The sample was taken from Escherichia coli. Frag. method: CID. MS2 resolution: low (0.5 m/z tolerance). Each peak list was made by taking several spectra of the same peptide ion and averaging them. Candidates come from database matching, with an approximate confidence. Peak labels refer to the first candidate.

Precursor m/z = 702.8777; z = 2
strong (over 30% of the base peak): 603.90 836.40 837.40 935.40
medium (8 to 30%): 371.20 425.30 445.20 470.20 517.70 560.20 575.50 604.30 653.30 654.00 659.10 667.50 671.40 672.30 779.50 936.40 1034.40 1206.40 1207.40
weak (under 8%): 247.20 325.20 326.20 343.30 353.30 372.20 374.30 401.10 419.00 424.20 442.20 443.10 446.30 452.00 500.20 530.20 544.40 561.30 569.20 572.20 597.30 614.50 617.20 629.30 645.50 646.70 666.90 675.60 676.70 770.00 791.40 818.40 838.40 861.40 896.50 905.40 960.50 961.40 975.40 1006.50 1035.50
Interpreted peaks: 374.30 -> y3 +AKR; 445.20 -> y4 +A; 560.20 -> y5 +D; 836.40 -> y7 +FE; 935.40 -> y8 +V; 1034.40 -> y9 +V; 517.70 -> y9^2+; 575.50 -> y10^2+ +D; 1206.40 -> y11 +G; 603.90 -> y11^2+; 653.30 -> y12^2+ +V; 371.20 -> b4; 470.20 -> b5 +V; 569.20 -> b6 +V; 960.50 -> b9 +FED; 672.30 -> y6-NH3; 818.40 -> y7-H2O; 442.20 -> a5; 372.20 -> b4 isotope; 446.30 -> y4 isotope; 561.30 -> y5 isotope; 837.40 -> y7 isotope; 936.40 -> y8 isotope; 1035.50 -> y9 isotope; 1207.40 -> y11 isotope
Interpretation: VVGDVVFEDAAKR
Confidence: 99%
PTMs: none; Chemical formula: C62H101N17O20; Calculated mass: 1403.7409 Da; Intensity explained: 70%; Backbone bonds with an ion: 9 of 12; Organism: Escherichia coli